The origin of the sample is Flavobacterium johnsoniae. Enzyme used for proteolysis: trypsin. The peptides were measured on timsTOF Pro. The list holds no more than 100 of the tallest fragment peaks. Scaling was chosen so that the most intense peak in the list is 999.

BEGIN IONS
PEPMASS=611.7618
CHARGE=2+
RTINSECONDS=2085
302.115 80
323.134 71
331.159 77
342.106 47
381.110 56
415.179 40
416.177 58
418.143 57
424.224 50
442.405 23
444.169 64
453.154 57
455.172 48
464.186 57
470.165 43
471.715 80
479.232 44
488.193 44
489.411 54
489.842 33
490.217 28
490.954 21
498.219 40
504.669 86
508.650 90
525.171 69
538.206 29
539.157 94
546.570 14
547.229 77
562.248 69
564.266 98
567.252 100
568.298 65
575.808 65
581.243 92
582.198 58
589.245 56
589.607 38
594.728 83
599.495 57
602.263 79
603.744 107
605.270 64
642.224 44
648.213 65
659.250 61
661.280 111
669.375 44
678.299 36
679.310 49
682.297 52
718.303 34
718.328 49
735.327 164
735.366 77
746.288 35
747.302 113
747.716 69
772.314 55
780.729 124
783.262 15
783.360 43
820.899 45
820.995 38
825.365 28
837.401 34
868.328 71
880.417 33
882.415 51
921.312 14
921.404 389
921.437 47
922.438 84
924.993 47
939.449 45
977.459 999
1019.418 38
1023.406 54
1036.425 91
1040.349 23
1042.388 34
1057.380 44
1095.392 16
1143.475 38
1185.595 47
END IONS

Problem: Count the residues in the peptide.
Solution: 10 amino acid residues.

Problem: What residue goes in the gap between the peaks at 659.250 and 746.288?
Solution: They sit 87.038 apart, and that matches serine (S) (residue mass 87.032).

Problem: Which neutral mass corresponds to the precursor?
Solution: 1221.509 Da [(m/z − 1.00728) × 2].

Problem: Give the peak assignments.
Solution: y5 564.266, y6 +N 678.299, y7 +G 735.327, y8 +W 921.404, y9 +D 1036.425, b2 +WD 302.115, b3 +W 488.193, b5 +GN 659.250, b6 +S 746.288, y3-NH3 331.159, y5-NH3 547.229, y6-NH3 661.280, y7-NH3 718.303, y9-NH3 1019.418, b5-NH3 642.224

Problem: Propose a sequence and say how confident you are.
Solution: WDWGNSESNK (prob. 0.99)

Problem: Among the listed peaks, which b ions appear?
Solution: b2, b3, b5 and b6.

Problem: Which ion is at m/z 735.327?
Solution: The signal at m/z 735.327 is annotated y7: the last 7 residues (GNSESNK), charge 1+.

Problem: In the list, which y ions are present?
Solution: y5, y6, y7, y8 and y9.